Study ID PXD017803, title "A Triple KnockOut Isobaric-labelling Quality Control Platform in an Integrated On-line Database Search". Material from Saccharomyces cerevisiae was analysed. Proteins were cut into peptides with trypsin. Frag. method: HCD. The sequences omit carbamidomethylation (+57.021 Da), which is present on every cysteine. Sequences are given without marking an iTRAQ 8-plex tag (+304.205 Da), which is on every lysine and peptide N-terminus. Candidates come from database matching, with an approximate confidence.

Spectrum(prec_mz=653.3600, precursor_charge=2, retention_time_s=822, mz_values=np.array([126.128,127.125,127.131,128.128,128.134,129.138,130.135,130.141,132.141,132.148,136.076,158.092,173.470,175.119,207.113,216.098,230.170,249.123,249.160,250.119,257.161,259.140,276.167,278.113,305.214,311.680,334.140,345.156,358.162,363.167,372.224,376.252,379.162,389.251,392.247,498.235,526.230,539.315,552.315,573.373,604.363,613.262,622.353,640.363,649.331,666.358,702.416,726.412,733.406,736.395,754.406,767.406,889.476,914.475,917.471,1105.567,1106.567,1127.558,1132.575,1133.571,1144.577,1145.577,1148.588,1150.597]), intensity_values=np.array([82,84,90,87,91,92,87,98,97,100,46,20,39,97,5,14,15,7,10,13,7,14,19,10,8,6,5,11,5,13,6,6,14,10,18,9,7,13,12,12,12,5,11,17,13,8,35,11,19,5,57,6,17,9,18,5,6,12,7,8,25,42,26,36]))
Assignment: SFTNYITR (99%)
Elemental formula: C52[13C]7H92N15[15N]O17
Calculated monoisotopic mass: 1304.7032 Da
Error: +1.8 ppm
Share of listed intensity explained: 27%
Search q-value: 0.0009
Order not fixed by the main ion series: none
Annotation: 175.119 -> y(1); 276.167 -> y(2); 389.251 -> y(3); 552.315 -> y(4); 666.358 -> y(5); 767.406 -> y(6); 914.475 -> y(7); 392.247 -> b(1); 539.315 -> b(2); 640.363 -> b(3); 754.406 -> b(4); 917.471 -> b(5); 158.092 -> y(1)-NH3; 259.140 -> y(2)-NH3; 372.224 -> y(3)-NH3; 649.331 -> y(5)-NH3; 622.353 -> b(3)-H2O; 736.395 -> b(4)-H2O; 726.412 -> a(4); 889.476 -> a(5); 345.156 -> int(FTN-H2O); 363.167 -> int(FTN); 379.162 -> int(TNY); 526.230 -> int(FTNY); 136.076 -> imm Y; 305.214 -> cleaved tag